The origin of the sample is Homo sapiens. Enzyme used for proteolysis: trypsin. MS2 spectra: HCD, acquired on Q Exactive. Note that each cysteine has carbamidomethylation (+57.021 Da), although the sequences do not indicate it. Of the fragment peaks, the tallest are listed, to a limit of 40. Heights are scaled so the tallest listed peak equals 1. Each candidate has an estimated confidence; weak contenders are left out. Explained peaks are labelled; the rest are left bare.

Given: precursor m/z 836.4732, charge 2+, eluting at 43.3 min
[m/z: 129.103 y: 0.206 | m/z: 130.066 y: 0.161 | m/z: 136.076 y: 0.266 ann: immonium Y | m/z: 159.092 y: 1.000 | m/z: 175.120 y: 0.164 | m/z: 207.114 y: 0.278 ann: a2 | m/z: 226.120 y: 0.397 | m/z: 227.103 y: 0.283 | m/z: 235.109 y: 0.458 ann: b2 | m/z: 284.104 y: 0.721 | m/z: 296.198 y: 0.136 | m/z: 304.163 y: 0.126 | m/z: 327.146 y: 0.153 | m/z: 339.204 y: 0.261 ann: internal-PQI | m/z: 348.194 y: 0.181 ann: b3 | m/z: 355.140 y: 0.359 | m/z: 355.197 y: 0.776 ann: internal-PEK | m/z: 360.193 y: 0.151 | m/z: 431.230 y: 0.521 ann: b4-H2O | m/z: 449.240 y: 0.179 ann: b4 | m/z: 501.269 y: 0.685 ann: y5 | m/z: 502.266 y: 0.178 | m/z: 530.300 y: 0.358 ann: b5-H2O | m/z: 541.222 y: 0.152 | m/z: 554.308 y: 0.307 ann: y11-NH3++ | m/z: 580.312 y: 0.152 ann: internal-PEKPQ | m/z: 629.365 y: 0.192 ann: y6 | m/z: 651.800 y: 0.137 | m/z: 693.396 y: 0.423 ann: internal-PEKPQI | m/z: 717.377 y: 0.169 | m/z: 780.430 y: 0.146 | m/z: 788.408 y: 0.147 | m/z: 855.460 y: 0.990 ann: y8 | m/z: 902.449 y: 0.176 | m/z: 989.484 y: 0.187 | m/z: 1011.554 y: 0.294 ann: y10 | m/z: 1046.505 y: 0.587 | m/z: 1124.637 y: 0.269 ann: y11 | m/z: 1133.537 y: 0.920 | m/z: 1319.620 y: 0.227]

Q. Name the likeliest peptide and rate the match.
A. AYLTVLGVPEKPQISG (prob. 99%)